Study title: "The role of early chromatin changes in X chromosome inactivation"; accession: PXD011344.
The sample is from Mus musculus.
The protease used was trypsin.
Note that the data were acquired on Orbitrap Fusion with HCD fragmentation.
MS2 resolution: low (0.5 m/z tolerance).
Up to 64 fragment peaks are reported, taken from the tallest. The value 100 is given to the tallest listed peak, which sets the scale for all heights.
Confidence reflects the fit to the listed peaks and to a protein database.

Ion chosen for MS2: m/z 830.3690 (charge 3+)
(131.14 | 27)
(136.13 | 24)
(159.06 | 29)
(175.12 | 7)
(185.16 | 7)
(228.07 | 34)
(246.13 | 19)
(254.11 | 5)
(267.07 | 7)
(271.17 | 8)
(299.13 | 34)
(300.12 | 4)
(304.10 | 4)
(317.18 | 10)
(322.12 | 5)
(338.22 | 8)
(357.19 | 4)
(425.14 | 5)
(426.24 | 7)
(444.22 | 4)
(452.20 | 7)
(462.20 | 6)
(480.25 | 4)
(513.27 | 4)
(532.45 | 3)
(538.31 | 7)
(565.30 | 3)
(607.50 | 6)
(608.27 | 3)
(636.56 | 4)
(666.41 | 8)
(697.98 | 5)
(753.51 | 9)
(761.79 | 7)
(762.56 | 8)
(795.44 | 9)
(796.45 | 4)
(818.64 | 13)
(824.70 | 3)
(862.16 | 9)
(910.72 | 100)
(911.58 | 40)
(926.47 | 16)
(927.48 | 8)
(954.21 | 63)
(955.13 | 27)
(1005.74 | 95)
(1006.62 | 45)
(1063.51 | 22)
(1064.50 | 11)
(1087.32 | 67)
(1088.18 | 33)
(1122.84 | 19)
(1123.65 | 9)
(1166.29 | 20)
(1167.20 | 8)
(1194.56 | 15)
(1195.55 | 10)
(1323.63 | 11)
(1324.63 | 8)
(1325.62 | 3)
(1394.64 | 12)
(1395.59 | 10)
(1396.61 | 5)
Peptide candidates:
1. SASAYCSPSLQAEMHMEQSLYR 99%
Calculated mass: 2488.0821 Da | Matched intensity: 74% | Bond coverage: 19 of 21 | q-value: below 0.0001 | Precursor neutral mass: 2488.085 Da | Order not fixed by the main ion series: S1-A2, S19-L20
Assignments:
131.14  a2
136.13  immonium Y
159.06  b2
175.12  y1
228.07  b3-H2O
246.13  b3
299.13  b4-H2O
317.18  b4
338.22  y2
452.20  a5
462.20  b5-H2O
480.25  b5
532.45  y8(2+)
538.31  y4
565.30  b6-H2O
666.41  y5
697.98  y11(2+)
761.79  y12(2+)
795.44  y6
796.45  y6 isotope
818.64  y13(2+)
862.16  y14(2+)
910.72  y15(2+)
926.47  y7
927.48  y7 isotope
954.21  y16(2+)
1005.74  y17(2+)
1063.51  y8
1064.50  y8 isotope
1087.32  y18(2+)
1122.84  y19(2+)
1166.29  y20(2+)
1194.56  y9
1195.55  y9 isotope
1323.63  y10
1324.63  y10 isotope
1394.64  y11
1395.59  y11 isotope